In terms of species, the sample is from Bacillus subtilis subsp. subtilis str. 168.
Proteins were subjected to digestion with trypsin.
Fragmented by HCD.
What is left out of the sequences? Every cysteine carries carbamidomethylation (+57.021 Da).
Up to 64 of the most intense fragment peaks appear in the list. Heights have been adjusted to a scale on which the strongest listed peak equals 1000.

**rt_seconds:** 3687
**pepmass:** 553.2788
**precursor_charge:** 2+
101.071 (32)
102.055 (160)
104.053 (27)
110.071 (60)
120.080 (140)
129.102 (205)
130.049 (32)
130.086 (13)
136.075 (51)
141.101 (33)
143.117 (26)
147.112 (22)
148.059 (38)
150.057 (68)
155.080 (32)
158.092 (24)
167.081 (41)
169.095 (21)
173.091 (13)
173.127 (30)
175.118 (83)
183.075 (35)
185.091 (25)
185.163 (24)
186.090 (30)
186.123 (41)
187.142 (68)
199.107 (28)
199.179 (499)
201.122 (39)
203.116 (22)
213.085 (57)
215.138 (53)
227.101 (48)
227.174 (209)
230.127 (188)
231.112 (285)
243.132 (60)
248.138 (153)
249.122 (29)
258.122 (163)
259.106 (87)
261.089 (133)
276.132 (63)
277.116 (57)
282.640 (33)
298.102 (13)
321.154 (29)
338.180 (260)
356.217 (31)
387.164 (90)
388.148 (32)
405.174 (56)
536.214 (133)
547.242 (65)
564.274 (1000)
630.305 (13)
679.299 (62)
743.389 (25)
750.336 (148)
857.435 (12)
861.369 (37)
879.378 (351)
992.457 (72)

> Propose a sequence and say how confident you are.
{"LLEADPEYR": 0.99}

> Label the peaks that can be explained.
{"102.055": "imm. E", "136.075": "imm. Y", "158.092": "y1-NH3", "175.118": "y1", "185.091": "internal-DP-CO", "199.107": "internal-PE-CO", "199.179": "a2", "213.085": "internal-DP", "215.138": "internal-LE-CO", "227.101": "internal-PE", "227.174": "b2", "243.132": "internal-LE", "282.640": "y4++", "321.154": "y2-NH3", "338.180": "y2", "356.217": "b3", "564.274": "y4", "679.299": "y5", "750.336": "y6", "861.369": "y7-H2O", "879.378": "y7", "992.457": "y8"}

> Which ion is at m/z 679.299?
What appears at m/z 679.299 is y5, namely the last 5 residues (DPEYR), charge 1+.

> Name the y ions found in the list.
y1, y2, y4, y5, y6, y7 and y8.